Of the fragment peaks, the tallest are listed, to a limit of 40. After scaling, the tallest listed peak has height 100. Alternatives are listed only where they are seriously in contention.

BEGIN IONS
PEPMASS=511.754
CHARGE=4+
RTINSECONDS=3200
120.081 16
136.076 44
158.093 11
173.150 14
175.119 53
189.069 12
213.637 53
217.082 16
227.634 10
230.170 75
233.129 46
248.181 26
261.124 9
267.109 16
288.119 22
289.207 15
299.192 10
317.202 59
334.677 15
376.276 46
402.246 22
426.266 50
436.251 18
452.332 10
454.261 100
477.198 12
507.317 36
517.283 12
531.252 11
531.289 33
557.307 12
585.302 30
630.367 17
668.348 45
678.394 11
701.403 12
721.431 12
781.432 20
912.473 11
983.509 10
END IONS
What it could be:
1) [+229.1629]-SHMPYTDAMIHEVQR (prob. 0.99)
Molecular formula: C85[13C]4H139N24[15N]O26S2; Theoretical neutral mass: 2042.9869 Da; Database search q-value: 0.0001; Neutral mass: 2042.987 Da; Residues the ladder does not order: P4-D7, V13-Q14
Peaks accounted for:
b2: 454.261
tag ion: 230.170
b1: 317.202
y1: 175.119
a2: 426.266
int. PY-CO: 233.129
y5: 668.348
immonium Y: 136.076
y4: 531.289
b3: 585.302
int. TDA: 288.119
y3: 402.246
y6: 781.432
b2-H2O: 436.251
int. TD: 217.082
int. HE: 267.109
a1: 289.207
y5^2+: 334.677
a3: 557.307
int. PYTD: 477.198
y1-NH3: 158.093
b7^2+: 531.252
y7: 912.473
y8: 983.509
b2^2+: 227.634
int. PY: 261.124

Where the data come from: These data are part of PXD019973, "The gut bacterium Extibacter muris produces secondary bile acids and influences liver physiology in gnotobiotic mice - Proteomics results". Derived from Mus musculus. Sample details: material: liver. Proteins were subjected to digestion with trypsin. The measurements were made on Q Exactive HF.